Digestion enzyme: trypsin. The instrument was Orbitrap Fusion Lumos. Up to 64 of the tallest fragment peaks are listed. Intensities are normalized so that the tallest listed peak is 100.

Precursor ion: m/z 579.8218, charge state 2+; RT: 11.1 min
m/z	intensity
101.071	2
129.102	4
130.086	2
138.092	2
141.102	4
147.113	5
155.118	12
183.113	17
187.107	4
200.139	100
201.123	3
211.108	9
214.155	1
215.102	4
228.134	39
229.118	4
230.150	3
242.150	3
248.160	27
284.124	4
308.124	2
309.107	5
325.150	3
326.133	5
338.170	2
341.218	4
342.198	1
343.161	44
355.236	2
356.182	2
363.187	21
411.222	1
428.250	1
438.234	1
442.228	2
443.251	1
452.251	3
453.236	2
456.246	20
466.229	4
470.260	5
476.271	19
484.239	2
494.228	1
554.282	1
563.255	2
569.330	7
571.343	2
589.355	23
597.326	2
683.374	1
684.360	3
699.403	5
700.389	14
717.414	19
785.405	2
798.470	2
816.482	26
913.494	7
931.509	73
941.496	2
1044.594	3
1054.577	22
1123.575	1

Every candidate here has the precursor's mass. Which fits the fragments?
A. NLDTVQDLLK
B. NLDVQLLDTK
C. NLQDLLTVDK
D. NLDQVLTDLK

Which one? B, NLDVQLLDTK.

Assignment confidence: 0.99
Annotation: y1 (147.113); y2 (248.160); y3 (363.187); y4 (476.271); y5 (589.355); y6 (717.414); y7 (816.482); y8 (931.509); y9 (1044.594); b2 (228.134); b3 (343.161); b4 (442.228); b6 (683.374); y1-18 (129.102); y1-17 (130.086); y2-18 (230.150); y5-18 (571.343); y6-18 (699.403); y6-17 (700.389); y7-18 (798.470); y8-18 (913.494); b2-17 (211.108); b3-18 (325.150); b3-17 (326.133); a2 (200.139); int(DV-28) (187.107); int(LD-28) (201.123); int(QL-28) (214.155); int(DV) (215.102); int(LD) (229.118); int(QL) (242.150); int(VQL) (341.218); int(QLL) (355.236); int(LLDT) (443.251); int(LDVQ) (456.246); int(QLLD) (470.260); immonium Q (101.071)